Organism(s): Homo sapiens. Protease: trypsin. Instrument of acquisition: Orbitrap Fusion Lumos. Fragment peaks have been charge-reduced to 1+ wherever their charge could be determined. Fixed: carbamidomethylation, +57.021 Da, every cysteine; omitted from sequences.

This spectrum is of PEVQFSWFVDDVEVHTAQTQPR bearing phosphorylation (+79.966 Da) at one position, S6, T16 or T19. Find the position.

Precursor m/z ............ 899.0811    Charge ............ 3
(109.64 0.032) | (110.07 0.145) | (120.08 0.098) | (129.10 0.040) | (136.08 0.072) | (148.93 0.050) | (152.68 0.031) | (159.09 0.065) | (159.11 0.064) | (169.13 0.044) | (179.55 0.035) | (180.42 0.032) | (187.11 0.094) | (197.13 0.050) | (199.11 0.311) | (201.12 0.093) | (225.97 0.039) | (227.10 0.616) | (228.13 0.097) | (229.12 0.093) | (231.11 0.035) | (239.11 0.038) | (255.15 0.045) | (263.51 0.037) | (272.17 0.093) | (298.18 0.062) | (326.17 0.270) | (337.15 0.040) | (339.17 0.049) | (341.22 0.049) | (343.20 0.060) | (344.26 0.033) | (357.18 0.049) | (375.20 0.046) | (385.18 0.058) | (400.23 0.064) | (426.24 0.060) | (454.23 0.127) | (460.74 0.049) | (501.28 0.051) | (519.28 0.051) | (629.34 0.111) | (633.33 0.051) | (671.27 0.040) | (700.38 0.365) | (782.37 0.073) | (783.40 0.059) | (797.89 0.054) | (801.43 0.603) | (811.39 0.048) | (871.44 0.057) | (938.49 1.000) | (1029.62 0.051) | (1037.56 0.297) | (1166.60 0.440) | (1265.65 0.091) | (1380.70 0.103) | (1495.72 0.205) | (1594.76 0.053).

With the modification on S6 there is a fit to y7 at 801.43, y8 at 938.49 and y10 at 1166.60; with it on T16 there is not. When tested against y7 at 801.43, y8 at 938.49 and y10 at 1166.60, the placement at S6 holds and the placement at T19 does not. Modification site S6, peptide PEVQFS[Phospho]WFVDDVEVHTAQTQPR.

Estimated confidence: 0.99
What each peak is: 272.17: y2; 400.23: y3; 501.28: y4; 629.34: y5; 700.38: y6; 801.43: y7; 938.49: y8; 1037.56: y9; 519.28: y9(2+); 1166.60: y10; 1265.65: y11; 633.33: y11(2+); 1380.70: y12; 1495.72: y13; 797.89: y14(2+); 871.44: y15(2+); 227.10: b2; 326.17: b3; 454.23: b4; 255.15: y2-17; 783.40: y7-18; 460.74: y8-18(2+); 199.11: a2; 298.18: a3; 201.12: int(EV-28); 228.13: int(VQ); 229.12: int(EV); 239.11: int(HT); 339.17: int(EVQ-18); 357.18: int(EVQ); 110.07: imm. H; 120.08: imm. F; 159.09: imm. W